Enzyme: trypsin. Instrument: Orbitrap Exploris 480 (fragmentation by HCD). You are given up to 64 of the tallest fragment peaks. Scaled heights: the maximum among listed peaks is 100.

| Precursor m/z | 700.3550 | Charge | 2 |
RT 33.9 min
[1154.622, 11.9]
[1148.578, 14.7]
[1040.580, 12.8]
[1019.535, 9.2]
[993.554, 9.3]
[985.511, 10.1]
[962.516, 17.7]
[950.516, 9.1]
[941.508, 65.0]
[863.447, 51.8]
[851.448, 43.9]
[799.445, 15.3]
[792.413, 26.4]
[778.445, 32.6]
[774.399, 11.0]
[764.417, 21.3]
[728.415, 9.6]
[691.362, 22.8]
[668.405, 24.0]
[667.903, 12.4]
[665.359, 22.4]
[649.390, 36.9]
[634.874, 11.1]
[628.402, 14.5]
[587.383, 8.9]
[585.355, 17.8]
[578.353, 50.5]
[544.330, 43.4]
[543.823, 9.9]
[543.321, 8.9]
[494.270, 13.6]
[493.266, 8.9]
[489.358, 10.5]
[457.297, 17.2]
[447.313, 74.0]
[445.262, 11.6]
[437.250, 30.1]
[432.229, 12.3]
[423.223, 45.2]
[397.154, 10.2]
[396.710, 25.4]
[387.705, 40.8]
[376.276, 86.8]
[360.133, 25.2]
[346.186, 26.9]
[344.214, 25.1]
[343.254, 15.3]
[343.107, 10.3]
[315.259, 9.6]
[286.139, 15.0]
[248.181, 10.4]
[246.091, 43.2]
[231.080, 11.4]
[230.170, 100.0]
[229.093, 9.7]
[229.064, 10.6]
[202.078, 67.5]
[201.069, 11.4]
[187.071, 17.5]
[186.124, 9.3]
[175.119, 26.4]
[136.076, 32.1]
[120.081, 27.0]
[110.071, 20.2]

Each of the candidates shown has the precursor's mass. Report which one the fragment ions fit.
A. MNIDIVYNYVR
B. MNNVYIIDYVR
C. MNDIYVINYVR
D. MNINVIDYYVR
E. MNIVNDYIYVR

Candidate B: MNNVYIIDYVR.

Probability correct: 99%
Marked peaks:
mz,ion
136.076,Y immonium
175.119,y(1)
229.064,b(2)-NH3
246.091,b(2)
343.107,b(3)-NH3
360.133,b(3)
437.250,y(3)
665.359,y(5)
778.445,y(6)
941.508,y(7)
1040.580,y(8)
1154.622,y(9)